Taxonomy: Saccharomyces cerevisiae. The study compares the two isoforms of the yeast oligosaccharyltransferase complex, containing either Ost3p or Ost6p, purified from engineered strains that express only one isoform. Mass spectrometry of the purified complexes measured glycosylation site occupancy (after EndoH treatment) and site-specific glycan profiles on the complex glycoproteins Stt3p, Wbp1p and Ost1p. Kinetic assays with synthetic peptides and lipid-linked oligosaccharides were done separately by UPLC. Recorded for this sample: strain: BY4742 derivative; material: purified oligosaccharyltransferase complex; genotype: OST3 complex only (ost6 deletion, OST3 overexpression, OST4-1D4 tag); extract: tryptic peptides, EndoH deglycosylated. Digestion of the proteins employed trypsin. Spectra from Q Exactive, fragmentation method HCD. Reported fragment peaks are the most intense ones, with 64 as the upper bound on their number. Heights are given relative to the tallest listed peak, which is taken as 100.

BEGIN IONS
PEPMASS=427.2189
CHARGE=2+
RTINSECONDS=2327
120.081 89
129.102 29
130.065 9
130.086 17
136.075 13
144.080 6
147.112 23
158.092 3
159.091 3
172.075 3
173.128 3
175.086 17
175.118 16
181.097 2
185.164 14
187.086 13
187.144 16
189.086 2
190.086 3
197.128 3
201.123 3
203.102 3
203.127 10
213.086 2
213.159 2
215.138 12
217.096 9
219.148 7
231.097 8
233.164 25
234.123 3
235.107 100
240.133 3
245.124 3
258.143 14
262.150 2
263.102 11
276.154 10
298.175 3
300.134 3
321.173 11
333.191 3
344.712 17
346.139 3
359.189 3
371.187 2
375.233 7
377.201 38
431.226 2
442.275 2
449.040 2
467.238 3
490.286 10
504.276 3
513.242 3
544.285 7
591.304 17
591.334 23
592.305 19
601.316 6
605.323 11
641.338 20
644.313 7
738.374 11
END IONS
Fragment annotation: 147.112 y1 +K; 276.154 y2 +E; 377.201 y3 +T; 490.286 y4 +I; 591.334 y5 +T; 263.102 b2 +DF; 129.102 y1-H2O; 130.086 y1-NH3; 258.143 y2-H2O; 359.189 y3-H2O; 346.139 b3-H2O; 235.107 a2; 187.144 internal TI-CO; 197.128 internal TI-H2O; 203.102 internal TE-CO; 213.086 internal TE-H2O; 215.138 internal TI; 231.097 internal TE; 120.081 imm(F)
Best match: DFTITEK
Match confidence: very high, 99%
Formula: C38H60N8O14
Theoretical neutral mass: 852.4229 Da
Error: +0.4 ppm